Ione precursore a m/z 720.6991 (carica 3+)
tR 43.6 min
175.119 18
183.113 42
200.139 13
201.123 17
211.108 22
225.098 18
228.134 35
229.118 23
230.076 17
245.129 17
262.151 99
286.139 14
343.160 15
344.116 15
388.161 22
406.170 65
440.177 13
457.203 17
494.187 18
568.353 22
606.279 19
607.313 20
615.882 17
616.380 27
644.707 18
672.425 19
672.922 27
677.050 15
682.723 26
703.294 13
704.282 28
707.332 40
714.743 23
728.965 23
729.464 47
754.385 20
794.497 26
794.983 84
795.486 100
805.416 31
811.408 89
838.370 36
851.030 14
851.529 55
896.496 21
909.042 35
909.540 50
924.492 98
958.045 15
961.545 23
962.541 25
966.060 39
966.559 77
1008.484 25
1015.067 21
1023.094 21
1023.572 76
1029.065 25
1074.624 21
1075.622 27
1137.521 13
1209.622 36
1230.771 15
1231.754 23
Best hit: VIHEQFGIVEGLMTTVHSY
Est. probability: 99%
Alternatives: nothing close
Modified residues: none; Precursor error: +1.5 ppm; Explained intensity: 29%; Backbone bonds with an ion: 11 of 18; Measured neutral mass: 2159.075 Da; Peptide ends: one end was not made by the enzyme; Residues the ladder does not order: V1-Q5, T15-V16, H17-Y19
Peak assignments:
175.119 18 n/a
183.113 42 n/a
200.139 13 n/a
201.123 17 n/a
211.108 22 n/a
225.098 18 n/a
228.134 35 n/a
229.118 23 n/a
230.076 17 n/a
245.129 17 n/a
262.151 99 n/a
286.139 14 int VEG
343.160 15 n/a
344.116 15 n/a
388.161 22 y3-H2O+
406.170 65 y3+
440.177 13 n/a
457.203 17 n/a
494.187 18 n/a
568.353 22 n/a
606.279 19 y5+
607.313 20 b5+
615.882 17 n/a
616.380 27 n/a
644.707 18 n/a
672.425 19 n/a
672.922 27 n/a
677.050 15 n/a
682.723 26 n/a
703.294 13 n/a
704.282 28 n/a
707.332 40 y6+
714.743 23 n/a
728.965 23 n/a
729.464 47 n/a
754.385 20 b6+
794.497 26 n/a
794.983 84 n/a
795.486 100 n/a
805.416 31 n/a
811.408 89 b7+
838.370 36 y7+
851.030 14 n/a
851.529 55 n/a
896.496 21 a8+
909.042 35 n/a
909.540 50 n/a
924.492 98 b8+
958.045 15 n/a
961.545 23 n/a
962.541 25 n/a
966.060 39 n/a
966.559 77 n/a
1008.484 25 y9+
1015.067 21 n/a
1023.094 21 n/a
1023.572 76 b9+
1029.065 25 n/a
1074.624 21 n/a
1075.622 27 n/a
1137.521 13 y10+
1209.622 36 b11+
1230.771 15 n/a
1231.754 23 n/a

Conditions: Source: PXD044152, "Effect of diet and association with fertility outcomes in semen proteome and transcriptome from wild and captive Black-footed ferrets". The sample was obtained from Mustela nigripes. Experimental condition: material: semen (pooled by diet group); method: C18 nanoLC 60 min, Orbitrap Exploris 480, data-dependent acquisition. Digestion enzyme: trypsin.